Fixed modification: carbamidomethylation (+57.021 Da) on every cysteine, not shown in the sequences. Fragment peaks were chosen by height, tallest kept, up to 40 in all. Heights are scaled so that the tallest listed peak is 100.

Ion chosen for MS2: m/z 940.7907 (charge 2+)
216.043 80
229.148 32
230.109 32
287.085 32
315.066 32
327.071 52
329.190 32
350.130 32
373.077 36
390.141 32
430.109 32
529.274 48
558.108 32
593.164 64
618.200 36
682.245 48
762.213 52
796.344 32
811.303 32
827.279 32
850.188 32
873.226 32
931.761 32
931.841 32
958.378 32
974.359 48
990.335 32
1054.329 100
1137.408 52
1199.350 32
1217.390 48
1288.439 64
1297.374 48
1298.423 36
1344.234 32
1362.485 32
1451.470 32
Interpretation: Y(ph)GEYAYY(ph)EYEY(ph)K
Probability correct: 70%
Could also be: Y(ph)GEYAYYEY(ph)EY(ph)K (confidence 15%); Y(ph)GEYAYY(ph)EY(ph)EYK (confidence 5%)
Measured neutral mass: 1879.567 Da
Peak annotations (top candidate):
216.043 80 a1
229.148 32 unknown
230.109 32 unknown
287.085 32 unknown
315.066 32 unknown
327.071 52 unknown
329.190 32 unknown
350.130 32 unknown
373.077 36 unknown
390.141 32 y2
430.109 32 b3
529.274 48 unknown
558.108 32 unknown
593.164 64 b4
618.200 36 unknown
682.245 48 y4
762.213 52 unknown
796.344 32 unknown
811.303 32 y5
827.279 32 b6
850.188 32 unknown
873.226 32 unknown
931.761 32 unknown
931.841 32 unknown
958.378 32 unknown
974.359 48 unknown
990.335 32 unknown
1054.329 100 y6
1137.408 52 unknown
1199.350 32 b8
1217.390 48 y7
1288.439 64 y8
1297.374 48 unknown
1298.423 36 unknown
1344.234 32 unknown
1362.485 32 unknown
1451.470 32 y9

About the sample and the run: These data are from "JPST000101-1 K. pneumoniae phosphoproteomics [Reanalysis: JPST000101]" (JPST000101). organism=Klebsiella pneumoniae. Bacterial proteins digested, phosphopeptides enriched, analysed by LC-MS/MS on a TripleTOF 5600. The sample: extract: phosphopeptide enrichment. The proteins underwent trypsin digestion. Acquired on TripleTOF 5600.